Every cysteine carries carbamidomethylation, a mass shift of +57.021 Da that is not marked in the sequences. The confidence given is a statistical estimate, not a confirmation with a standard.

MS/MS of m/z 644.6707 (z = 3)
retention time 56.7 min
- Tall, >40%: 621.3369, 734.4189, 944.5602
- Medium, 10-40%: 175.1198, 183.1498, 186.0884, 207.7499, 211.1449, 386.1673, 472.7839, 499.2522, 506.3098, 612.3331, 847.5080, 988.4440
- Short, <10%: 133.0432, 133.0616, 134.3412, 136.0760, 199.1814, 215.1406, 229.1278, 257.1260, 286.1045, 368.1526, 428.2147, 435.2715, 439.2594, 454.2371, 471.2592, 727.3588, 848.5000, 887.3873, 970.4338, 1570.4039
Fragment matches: 175.1198 is y1 +R, 435.2715 is y3 +FL, 506.3098 is y4 +A, 621.3369 is y5 +D, 734.4189 is y6 +L, 847.5080 is y7 +L, 944.5602 is y8 +P, 472.7839 is y8^2, 186.0884 is b3 +AGG, 257.1260 is b4 +A, 386.1673 is b5 +E, 499.2522 is b6 +L, 612.3331 is b7 +L, 727.3588 is b8 +D, 887.3873 is b9 +C, 988.4440 is b10 +T, 368.1526 is b5-18, 970.4338 is b10-18, 229.1278 is a4, 471.2592 is a6, 183.1498 is internal PL-28, 211.1449 is internal PL, 439.2594 is internal PLLD, 133.0432 is C(cam) immonium
Candidates:
1) AGGAELLDCTPLLDAFLR: confident
Elemental formula: C85H138N22O27S
Calculated monoisotopic mass: 1930.9822 Da
Cleavages seen: 14 of 17
Observed mass: 1930.990 Da
Residues whose order the peaks leave open: A1-G3, F16-L17

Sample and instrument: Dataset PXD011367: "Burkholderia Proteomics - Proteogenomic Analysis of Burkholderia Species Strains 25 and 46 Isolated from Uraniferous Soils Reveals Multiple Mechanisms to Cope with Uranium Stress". Sampled organism(s): Burkholderia sp. H5.7(2011). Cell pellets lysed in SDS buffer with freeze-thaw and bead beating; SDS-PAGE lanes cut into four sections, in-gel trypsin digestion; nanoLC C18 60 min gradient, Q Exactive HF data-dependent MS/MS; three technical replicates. Experimental condition: strain: SRS-46; genome: SAMN08567954; material: cells; treatment: untreated (no uranium); dose: 0 µM uranium; time: 1 day; medium: 4 M medium with 0.04% yeast extract. The proteins were cleaved with trypsin.